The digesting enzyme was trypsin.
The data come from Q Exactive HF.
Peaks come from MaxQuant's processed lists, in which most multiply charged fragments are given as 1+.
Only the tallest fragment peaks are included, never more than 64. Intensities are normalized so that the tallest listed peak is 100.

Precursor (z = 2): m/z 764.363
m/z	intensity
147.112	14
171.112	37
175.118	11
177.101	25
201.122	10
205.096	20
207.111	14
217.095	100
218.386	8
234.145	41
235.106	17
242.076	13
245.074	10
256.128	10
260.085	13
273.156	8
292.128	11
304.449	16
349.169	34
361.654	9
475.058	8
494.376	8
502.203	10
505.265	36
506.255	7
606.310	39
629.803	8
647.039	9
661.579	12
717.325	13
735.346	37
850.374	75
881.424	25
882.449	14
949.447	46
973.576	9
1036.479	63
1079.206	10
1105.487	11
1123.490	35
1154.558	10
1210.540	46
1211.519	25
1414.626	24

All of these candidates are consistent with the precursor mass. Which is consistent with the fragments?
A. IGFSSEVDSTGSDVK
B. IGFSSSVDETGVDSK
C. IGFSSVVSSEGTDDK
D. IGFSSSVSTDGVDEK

B, peptide IGFSSSVDETGVDSK. Matching b and y ions: 8 for A, 13 for B, 6 for C and 8 for D.

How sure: high
Fragment ions:
y1: 147.112
y2: 234.145
y3: 349.169
y5: 505.265
y6: 606.310
y7: 735.346
y8: 850.374
y9: 949.447
y10: 1036.479
y11: 1123.490
y12: 1210.540
y14: 1414.626
b2: 171.112
y11-18: 1105.487
internal GF-28: 177.101
internal GF: 205.096
internal FS-28: 207.111
internal FS-18: 217.095
internal FS: 235.106
internal DE: 245.074
internal GFS: 292.128